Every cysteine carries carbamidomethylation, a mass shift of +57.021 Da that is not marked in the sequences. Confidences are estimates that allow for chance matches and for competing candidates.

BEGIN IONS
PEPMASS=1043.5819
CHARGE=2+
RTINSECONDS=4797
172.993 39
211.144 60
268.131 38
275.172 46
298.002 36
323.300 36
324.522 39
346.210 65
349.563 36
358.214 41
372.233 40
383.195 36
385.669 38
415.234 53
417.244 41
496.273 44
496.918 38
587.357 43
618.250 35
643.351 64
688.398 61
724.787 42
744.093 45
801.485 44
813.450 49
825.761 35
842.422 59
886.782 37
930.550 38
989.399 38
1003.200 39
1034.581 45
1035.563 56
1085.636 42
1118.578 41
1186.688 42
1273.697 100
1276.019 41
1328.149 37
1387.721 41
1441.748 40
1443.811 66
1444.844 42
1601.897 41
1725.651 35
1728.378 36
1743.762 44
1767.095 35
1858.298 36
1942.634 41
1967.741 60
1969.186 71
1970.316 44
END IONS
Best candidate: (fo)-KEPLFGISTGNIITGLAAGAK
Conf.: probable, 90%
Modifications: formylation on the N-terminus | Elemental formula: C94H156N24O29 | Calculated monoisotopic mass: 2085.1470 Da | Precursor mass error: +1.1 ppm | Intensity explained: 38% | Protein match: Carbamoyl-phosphate synthase [ammonia], mitochondrial (Cps1, Q8C196) | Measured neutral mass: 2085.149 Da
Annotation: 275.172 -> y3; 346.210 -> y4; 417.244 -> y5; 587.357 -> y7; 688.398 -> y8; 801.485 -> y9; 1085.636 -> y12; 1186.688 -> y13; 1273.697 -> y14; 1443.811 -> y16; 383.195 -> b3; 496.273 -> b4; 643.351 -> b5; 813.450 -> b7; 268.131 -> b2-H2O; 1034.581 -> prec-H2O^2+; 358.214 -> internal PLF; 415.234 -> internal PLFG

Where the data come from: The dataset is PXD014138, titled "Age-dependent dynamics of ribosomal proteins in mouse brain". This one is from Mus musculus. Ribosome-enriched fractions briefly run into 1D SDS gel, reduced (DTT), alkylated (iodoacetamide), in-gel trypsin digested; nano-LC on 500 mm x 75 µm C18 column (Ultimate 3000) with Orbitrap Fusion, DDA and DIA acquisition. Recorded for this sample: strain: CD-1 IGS. The proteins had been digested by trypsin. The instrument in this experiment was Orbitrap Fusion.